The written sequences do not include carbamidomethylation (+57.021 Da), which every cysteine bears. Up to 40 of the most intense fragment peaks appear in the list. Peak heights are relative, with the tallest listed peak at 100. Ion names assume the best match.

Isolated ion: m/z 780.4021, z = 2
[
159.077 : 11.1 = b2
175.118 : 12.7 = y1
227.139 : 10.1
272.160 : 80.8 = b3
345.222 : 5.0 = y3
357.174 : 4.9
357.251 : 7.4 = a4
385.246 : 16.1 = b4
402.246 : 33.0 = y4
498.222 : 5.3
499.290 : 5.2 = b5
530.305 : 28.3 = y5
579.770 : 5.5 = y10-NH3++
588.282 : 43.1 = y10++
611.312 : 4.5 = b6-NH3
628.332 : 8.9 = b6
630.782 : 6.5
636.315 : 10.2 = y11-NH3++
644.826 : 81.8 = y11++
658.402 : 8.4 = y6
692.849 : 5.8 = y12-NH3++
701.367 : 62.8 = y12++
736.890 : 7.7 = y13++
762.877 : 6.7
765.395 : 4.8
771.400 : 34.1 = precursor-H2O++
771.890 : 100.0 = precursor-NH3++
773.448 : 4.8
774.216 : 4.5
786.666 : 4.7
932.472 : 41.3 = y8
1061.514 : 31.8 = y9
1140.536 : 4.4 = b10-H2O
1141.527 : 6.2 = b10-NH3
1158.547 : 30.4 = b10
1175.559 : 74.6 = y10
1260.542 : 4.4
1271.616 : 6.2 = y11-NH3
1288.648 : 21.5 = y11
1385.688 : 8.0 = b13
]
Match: SALLNECNKQGGLR (prob. 0.99)
Chemical formula: C63H110N22O22S | Precursor error: +0.7 ppm | Bond coverage: 11 of 13 | Order not fixed by the main ion series: C7-N8, G12-L13

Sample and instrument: The sample: run type: standard. Fragmented by HCD. Source: synthetic peptides.